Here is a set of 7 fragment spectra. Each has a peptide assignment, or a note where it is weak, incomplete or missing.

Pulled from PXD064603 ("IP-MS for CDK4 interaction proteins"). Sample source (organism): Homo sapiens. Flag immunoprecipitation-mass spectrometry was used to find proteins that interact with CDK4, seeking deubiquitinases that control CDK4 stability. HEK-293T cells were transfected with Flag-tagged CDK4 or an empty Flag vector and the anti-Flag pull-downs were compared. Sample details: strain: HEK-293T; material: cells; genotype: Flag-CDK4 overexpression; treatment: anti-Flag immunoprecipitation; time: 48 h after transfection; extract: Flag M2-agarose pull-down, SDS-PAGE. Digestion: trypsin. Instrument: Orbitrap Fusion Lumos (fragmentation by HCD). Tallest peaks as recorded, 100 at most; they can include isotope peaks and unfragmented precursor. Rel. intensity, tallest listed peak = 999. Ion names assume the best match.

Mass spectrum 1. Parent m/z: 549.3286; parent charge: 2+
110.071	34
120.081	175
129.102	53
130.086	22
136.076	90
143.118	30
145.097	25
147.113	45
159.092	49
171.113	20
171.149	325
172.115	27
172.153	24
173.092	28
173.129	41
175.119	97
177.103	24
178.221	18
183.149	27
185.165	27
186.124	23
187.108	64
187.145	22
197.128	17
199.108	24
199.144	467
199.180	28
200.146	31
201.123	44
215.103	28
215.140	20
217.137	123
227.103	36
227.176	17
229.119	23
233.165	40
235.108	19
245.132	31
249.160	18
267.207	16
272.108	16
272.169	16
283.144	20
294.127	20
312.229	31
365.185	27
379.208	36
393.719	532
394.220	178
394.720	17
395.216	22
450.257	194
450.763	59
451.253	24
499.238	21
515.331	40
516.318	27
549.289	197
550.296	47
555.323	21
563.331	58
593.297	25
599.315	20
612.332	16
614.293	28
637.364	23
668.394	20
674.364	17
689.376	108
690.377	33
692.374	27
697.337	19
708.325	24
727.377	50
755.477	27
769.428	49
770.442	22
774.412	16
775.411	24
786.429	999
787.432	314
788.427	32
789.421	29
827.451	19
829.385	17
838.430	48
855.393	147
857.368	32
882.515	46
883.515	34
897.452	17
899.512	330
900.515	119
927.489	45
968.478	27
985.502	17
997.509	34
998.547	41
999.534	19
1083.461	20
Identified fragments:
- y1+, 175.119
- y4+, 515.331
- y5+, 689.376
- y6+, 786.429
- y6++, 393.719
- y7+, 899.512
- y7++, 450.257
- b2+, 199.144
- b3+, 312.229
- a2+, 171.149
- int. LL-CO, 199.180
- int. LL, 227.176
- int. PC[+71.0371], 272.108
- a2+ iso1, 172.153
- b2+ iso1, 200.146
- y6++ iso1, 394.220
- y6++ iso2, 394.720
- y7++ iso1, 450.763
- y5+ iso1, 690.377
- y6+ iso1, 787.432
- y7+ iso1, 900.515
Peptide call: VVLPC[+71.0371]NLLR (90%)

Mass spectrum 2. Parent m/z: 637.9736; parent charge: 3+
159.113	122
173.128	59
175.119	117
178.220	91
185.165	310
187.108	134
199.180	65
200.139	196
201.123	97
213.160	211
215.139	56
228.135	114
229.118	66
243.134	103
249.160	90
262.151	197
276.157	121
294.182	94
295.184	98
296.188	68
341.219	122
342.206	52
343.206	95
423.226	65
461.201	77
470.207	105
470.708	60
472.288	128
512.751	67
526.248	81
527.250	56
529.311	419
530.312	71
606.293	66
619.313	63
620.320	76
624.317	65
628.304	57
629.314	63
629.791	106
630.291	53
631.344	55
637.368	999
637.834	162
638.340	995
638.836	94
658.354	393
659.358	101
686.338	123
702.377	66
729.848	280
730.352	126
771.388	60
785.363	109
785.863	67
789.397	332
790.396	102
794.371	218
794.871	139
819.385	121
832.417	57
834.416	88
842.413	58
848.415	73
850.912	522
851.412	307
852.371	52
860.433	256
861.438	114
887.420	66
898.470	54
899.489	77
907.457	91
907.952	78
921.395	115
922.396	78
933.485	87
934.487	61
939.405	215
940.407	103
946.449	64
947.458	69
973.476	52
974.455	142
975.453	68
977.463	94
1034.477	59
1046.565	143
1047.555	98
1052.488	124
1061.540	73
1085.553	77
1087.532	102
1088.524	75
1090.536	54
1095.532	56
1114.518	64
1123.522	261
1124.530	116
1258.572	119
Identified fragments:
- y1+, 175.119
- y2+, 262.151
- y4+, 472.288
- y5+, 529.311
- y6+, 658.354
- y7+, 789.397
- y8+, 860.433
- b4+, 526.248
- b7+, 852.371
- b8+, 939.405
- b8++, 470.207
- b9+, 1052.488
- b10+, 1123.522
- y4-NH3++, 228.135
- y7-H2O+, 771.388
- y8-H2O+, 842.413
- b8-H2O+, 921.395
- b8-H2O++, 461.201
- b9-H2O+, 1034.477
- a10+, 1095.532
- int. PNDSL, 527.250
- b8++ iso1, 470.708
- y5+ iso1, 530.312
- y6+ iso1, 659.358
- y7+ iso1, 790.396
- y8+ iso1, 861.438
- b8-H2O+ iso1, 922.396
- b8+ iso1, 940.407
- b10+ iso1, 1124.530
Peptide call: C[+71.0371]TLHPNDSLAMEGPLSR (70%)

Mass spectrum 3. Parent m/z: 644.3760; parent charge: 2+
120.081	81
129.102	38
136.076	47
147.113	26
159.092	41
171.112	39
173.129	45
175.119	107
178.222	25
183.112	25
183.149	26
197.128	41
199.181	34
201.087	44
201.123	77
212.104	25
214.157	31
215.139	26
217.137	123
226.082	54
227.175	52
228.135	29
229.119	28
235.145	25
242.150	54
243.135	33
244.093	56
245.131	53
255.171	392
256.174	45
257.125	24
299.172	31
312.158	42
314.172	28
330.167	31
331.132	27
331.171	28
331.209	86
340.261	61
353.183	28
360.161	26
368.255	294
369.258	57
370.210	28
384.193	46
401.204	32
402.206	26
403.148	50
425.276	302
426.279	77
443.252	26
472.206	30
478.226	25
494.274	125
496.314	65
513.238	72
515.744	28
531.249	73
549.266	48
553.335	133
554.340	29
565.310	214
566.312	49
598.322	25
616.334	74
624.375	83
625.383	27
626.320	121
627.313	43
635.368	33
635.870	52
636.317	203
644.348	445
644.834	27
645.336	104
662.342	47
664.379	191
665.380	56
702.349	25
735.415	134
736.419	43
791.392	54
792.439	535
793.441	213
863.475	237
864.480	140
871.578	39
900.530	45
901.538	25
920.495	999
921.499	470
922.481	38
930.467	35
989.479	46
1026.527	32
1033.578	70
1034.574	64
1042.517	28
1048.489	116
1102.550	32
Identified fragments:
- y1+, 175.119
- y3+, 331.209
- y4+, 494.274
- y5+, 565.310
- y6+, 664.379
- y7+, 735.415
- y8+, 792.439
- y9+, 863.475
- y10+, 920.495
- y11+, 1033.578
- b2+, 255.171
- b3+, 368.255
- b4+, 425.276
- b5+, 496.314
- b6+, 553.335
- b7+, 624.375
- a2+, 227.175
- a3+, 340.261
- p-H2O++, 635.368
- int. LG, 171.112
- int. GAV, 228.135
- int. LGA, 242.150
- int. GAGA, 257.125
- int. LGAG, 299.172
- Imm-Y, 136.076
- b2+ iso1, 256.174
- b3+ iso1, 369.258
- b4+ iso1, 426.279
- b6+ iso1, 554.340
- y5+ iso1, 566.312
- b7+ iso1, 625.383
- y6+ iso1, 665.380
- y7+ iso1, 736.419
- y8+ iso1, 793.441
- y9+ iso1, 864.480
- y10+ iso1, 921.499
- y11+ iso1, 1034.574
Peptide call: [+27.9949]-LLLGAGAVAYGVR (90%)

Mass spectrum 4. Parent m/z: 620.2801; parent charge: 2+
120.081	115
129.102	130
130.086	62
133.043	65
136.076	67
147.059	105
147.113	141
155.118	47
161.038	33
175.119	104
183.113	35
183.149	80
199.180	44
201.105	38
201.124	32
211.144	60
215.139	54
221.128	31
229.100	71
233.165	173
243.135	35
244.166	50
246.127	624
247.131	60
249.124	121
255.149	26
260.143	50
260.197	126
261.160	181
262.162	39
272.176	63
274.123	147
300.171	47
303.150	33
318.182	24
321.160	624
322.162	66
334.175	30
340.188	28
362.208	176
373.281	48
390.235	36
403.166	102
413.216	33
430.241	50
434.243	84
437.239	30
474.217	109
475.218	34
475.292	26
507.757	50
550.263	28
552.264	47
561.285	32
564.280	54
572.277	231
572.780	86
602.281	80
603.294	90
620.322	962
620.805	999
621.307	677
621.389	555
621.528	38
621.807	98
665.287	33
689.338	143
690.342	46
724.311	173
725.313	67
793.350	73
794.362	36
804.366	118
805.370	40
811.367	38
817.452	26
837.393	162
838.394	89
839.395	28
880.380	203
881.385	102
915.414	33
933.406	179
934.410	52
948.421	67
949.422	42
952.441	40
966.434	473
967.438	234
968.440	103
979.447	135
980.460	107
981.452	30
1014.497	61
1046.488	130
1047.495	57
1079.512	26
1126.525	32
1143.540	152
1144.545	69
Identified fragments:
- y1+, 147.113
- y4+, 390.235
- y5+, 564.280
- y6+, 724.311
- y7+, 837.393
- y8+, 966.434
- y9+, 1079.512
- b2+, 274.123
- b3+, 403.166
- y1-H2O+, 129.102
- y1-NH3+, 130.086
- y8-H2O+, 948.421
- a1+, 133.043
- a2+, 246.127
- a2+ iso1, 247.131
- y6+ iso1, 725.313
- y7+ iso1, 838.394
- y7+ iso2, 839.395
- y8-H2O+ iso1, 949.422
- y8+ iso1, 967.438
- y8+ iso2, 968.440
Peptide call: C[+57.0215]IELC[+57.0215]C[+71.0371]GSVK (90%)

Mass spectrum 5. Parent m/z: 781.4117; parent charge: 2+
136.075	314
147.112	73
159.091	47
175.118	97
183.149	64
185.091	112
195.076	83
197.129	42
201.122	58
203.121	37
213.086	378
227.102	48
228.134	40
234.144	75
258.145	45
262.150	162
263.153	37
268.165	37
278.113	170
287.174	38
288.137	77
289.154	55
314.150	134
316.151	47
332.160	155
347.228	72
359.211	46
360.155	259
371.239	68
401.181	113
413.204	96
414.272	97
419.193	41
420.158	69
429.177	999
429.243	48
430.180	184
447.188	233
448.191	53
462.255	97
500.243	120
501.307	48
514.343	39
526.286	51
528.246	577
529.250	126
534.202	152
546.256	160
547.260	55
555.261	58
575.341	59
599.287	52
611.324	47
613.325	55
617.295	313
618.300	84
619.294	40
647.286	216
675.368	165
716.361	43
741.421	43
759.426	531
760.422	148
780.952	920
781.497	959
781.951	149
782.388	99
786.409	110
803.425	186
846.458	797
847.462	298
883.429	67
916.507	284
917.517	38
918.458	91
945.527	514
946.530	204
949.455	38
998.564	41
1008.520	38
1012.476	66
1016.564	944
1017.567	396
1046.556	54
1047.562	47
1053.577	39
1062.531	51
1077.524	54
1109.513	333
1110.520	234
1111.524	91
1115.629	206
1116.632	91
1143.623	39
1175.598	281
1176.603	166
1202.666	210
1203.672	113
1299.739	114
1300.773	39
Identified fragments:
- y1+, 147.112
- y2+, 234.144
- y3+, 347.228
- y4+, 462.255
- y5+, 575.341
- y7+, 759.426
- y8+, 846.458
- y9+, 945.527
- y10+, 1016.564
- y11+, 1115.629
- y12+, 1202.666
- y13++, 675.368
- b2+, 213.086
- b3+, 360.155
- b4+, 447.188
- b5+, 546.256
- b6+, 617.295
- b7+, 716.361
- y7-H2O+, 741.421
- y10-H2O+, 998.564
- b2-H2O+, 195.076
- b4-H2O+, 429.177
- b5-H2O+, 528.246
- b6-H2O+, 599.287
- a2+, 185.091
- a3+, 332.160
- a4+, 419.193
- int. SL, 201.122
- int. SVA, 258.145
- int. SLD, 316.151
- int. PSLD, 413.204
- int. PSLDL, 526.286
- b4-H2O+ iso1, 430.180
- b4+ iso1, 448.191
- b5-H2O+ iso1, 529.250
- b5+ iso1, 547.260
- b6+ iso1, 618.300
- y8+ iso1, 847.462
- y9+ iso1, 946.530
- y10+ iso1, 1017.567
- y11+ iso1, 1116.632
- y12+ iso1, 1203.672
Peptide call: [+27.9949]-SPFSVAVSPSLDLSK (90%)

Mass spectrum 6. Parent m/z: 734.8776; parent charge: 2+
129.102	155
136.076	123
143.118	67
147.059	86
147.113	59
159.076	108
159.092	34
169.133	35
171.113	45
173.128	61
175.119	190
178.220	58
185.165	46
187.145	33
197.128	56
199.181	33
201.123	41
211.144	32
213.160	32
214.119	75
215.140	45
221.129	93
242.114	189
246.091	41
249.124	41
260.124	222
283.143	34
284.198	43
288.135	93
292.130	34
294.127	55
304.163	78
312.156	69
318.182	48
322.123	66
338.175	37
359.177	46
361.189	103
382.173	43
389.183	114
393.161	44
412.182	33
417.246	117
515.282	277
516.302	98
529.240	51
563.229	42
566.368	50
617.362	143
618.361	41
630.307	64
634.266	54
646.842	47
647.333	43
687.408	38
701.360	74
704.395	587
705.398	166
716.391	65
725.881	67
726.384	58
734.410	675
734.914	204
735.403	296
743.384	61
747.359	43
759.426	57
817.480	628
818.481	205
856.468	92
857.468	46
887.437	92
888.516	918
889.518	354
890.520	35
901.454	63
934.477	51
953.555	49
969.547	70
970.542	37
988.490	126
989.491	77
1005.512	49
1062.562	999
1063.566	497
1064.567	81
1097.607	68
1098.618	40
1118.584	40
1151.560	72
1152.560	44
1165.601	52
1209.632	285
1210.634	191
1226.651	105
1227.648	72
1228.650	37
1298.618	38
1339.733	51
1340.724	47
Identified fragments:
- y1+, 175.119
- y2+, 304.163
- y3+, 417.246
- y5+, 617.362
- y6+, 704.395
- y7+, 817.480
- y8+, 888.516
- y9+, 1062.562
- y10+, 1209.632
- b2+, 159.076
- b3+, 260.124
- b11+, 1165.601
- y11-H2O++, 646.842
- y11-NH3++, 647.333
- b3-H2O+, 242.114
- b4-H2O+, 389.183
- b5-H2O+, 563.229
- b6-H2O+, 634.266
- int. LS-CO, 173.128
- int. VL-CO, 185.165
- int. LS, 201.123
- int. VL, 213.160
- int. TF-CO, 221.129
- int. C[+71.0371]A, 246.091
- int. TF, 249.124
- int. FC[+71.0371]-CO, 294.127
- int. FC[+71.0371], 322.123
- int. C[+71.0371]AL, 359.177
- int. FC[+71.0371]A, 393.161
- y5+ iso1, 618.361
- y6+ iso1, 705.398
- y7+ iso1, 818.481
- y8+ iso1, 889.518
- y8+ iso2, 890.520
- y9+ iso1, 1063.566
- y9+ iso2, 1064.567
- y10+ iso1, 1210.634
Peptide call: TGTFC[+71.0371]ALSTVLER (90%)

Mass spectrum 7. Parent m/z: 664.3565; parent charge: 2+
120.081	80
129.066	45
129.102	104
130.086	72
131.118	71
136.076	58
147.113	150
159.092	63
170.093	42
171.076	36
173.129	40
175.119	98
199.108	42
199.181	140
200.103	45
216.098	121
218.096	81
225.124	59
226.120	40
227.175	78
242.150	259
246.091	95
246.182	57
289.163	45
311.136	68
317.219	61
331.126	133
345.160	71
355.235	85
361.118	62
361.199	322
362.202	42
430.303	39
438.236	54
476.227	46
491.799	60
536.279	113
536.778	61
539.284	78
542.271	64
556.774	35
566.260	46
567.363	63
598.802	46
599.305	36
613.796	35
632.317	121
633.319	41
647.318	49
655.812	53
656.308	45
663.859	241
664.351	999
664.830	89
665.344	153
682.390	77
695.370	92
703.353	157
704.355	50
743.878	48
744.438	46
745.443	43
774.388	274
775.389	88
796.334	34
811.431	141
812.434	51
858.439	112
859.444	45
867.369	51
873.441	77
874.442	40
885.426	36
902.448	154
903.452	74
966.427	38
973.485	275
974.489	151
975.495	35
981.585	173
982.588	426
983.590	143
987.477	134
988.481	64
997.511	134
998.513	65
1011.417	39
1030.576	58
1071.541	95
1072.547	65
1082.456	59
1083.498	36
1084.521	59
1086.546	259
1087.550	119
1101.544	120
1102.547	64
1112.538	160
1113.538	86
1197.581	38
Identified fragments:
- y1+, 147.113
- y4+, 438.236
- y5+, 539.284
- y7+, 695.370
- y8+, 858.439
- y9+, 987.477
- y10+, 1086.546
- b2+, 242.150
- y1-H2O+, 129.102
- y1-NH3+, 130.086
- y11-NH3+, 1197.581
- y11-H2O++, 598.802
- b2-NH3+, 225.124
- b8-NH3+, 873.441
- p++, 664.351
- Imm-F, 120.081
- Imm-Y, 136.076
- y11-H2O++ iso1, 599.305
- y8+ iso1, 859.444
- b8-NH3+ iso1, 874.442
- y9+ iso1, 988.481
- y10+ iso1, 1087.550
Peptide call: IQVEYGVTGSFK (90%)